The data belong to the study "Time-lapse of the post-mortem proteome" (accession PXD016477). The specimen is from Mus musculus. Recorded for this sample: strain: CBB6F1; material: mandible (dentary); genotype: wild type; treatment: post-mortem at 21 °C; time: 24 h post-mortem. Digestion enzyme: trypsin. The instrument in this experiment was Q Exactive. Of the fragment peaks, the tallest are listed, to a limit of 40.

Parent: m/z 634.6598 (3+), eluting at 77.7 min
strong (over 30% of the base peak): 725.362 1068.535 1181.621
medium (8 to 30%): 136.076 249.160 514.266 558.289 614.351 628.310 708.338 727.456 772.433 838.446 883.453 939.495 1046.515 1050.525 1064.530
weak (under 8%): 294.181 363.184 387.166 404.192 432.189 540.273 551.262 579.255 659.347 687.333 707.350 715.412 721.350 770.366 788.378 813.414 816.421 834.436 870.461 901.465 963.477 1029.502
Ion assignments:
136.076  imm(Y)
249.160  a2
294.181  y2
363.184  y6^2
432.189  int. PNGY
514.266  y4
579.255  int. PNGYF
628.310  y5
708.338  y6-NH3
721.350  b6
725.362  y6
813.414  y14^2
816.421  b7-H2O
834.436  b7
838.446  y7
939.495  y8
963.477  b8
1046.515  b9-H2O
1050.525  y9-H2O
1064.530  b9
1068.535  y9
1181.621  y10
Peptide: YLDSNKIETIPNGYFK (very high, 99%)
Intensity explained: 71%
Cleavages seen: 9 of 15
Protein match: Prolargin (Prelp, Q9JK53)
Location: 244-259
Species: Mus musculus
Measured neutral mass: 1900.958 Da
Order not fixed by the main ion series: Y1-L2, D3-K6, G13-Y14, F15-K16